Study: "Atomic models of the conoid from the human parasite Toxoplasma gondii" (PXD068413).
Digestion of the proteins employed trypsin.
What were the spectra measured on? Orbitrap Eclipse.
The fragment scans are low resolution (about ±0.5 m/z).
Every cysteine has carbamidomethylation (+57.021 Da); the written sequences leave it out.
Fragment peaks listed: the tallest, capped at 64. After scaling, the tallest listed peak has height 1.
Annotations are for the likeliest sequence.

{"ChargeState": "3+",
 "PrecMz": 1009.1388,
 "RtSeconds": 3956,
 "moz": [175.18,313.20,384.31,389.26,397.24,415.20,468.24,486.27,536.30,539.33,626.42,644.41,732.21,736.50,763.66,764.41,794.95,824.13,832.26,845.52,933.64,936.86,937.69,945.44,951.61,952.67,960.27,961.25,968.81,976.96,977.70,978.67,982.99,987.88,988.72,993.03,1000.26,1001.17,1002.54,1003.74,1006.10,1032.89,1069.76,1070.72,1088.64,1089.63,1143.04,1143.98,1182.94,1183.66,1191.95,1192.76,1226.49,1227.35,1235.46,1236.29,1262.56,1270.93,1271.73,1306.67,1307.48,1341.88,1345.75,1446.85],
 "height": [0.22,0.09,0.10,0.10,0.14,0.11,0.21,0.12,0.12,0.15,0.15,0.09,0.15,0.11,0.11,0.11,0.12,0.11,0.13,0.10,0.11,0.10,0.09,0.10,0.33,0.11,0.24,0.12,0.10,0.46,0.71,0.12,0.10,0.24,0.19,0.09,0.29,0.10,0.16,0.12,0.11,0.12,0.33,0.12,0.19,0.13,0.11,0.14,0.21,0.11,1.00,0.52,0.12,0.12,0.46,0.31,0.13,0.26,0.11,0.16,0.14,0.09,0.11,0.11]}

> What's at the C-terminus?
Arginine, i.e. R.

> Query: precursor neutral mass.
Mass (neutral) 3024.395 Da, computed as (m/z − 1.00728) × 3.

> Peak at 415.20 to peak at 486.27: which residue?
The interval measures 71.07 and matches alanine (A), residue mass 71.04.

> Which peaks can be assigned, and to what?
175.18: y1 +R
389.26: y3 +VD
536.30: y4 +F
736.50: y6 +AE
951.61: y8 +SQ
1088.64: y9 +H
1345.75: y12 +SGL
1446.85: y13 +T
933.64: y17^2
976.96: y18^2 +S
1069.76: y20^2 +GQ
1143.04: y21^2 +F
1191.95: y22^2 +P
794.95: y22^3
1235.46: y23^2 +S
824.13: y23^3
1270.93: y24^2 +A
1341.88: y26^2 +AA
415.20: b6
486.27: b7 +A
644.41: b9 +AS
945.44: b12 +PFG
1183.66: y10-H2O
397.24: b6-H2O
468.24: b7-H2O
539.33: b8-H2O
626.42: b9-H2O
952.67: y8 13C
1089.63: y9 13C

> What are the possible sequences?
GAAGSAAASPFGQSGFSQTSGLHSQAEFVDR, probability 99%

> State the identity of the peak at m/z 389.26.
Ion y3 is the peak at m/z 389.26: the last 3 residues (VDR), charge 1+.

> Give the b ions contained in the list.
b6, b7, b9 and b12.

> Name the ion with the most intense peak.
The signal at m/z 1191.95 corresponds to y22^2, namely the last 22 residues (PFGQSGFSQTSGLHSQAEFVDR), charge 2+.